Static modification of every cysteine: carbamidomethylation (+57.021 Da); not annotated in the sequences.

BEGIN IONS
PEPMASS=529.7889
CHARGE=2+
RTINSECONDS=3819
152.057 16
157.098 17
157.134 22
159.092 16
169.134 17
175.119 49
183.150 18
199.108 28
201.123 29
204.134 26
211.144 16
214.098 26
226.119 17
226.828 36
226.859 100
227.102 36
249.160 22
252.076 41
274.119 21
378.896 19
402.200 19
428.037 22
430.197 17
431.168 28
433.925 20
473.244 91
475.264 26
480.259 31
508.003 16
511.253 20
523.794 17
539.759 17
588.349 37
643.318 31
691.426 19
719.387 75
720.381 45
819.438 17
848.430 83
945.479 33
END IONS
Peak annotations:
| m/z | ion |
|---|---|
| 175.119 | y1 |
| 183.150 | a2 |
| 211.144 | b2 |
| 473.244 | y8++ |
| 475.264 | y4 |
| 588.349 | y5 |
| 719.387 | y6 |
| 848.430 | y7 |
| 945.479 | y8 |
Shortlist:
1. LPEMINSVR 99%
Modified residues: none
Molecular formula: C45H79N13O14S
Monoisotopic mass: 1057.5590 Da
Error: +4.0 ppm
Share of listed intensity explained: 35%
Cleavages seen: 6 of 8
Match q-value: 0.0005
Protein: tRNA-2-methylthio-N(6)-dimethylallyladenosine synthase (miaB, P0AEI3)
Residues: 111-119
Taxon: Escherichia coli
Measured neutral mass: 1057.563 Da

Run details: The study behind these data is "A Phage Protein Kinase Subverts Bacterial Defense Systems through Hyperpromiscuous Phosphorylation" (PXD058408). The material is from Escherichia coli. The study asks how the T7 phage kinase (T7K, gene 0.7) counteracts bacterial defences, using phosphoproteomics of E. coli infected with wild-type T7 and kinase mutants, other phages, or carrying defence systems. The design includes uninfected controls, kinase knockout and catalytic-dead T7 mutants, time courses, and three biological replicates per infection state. Digestion: trypsin. The peptide ions were fragmented by HCD.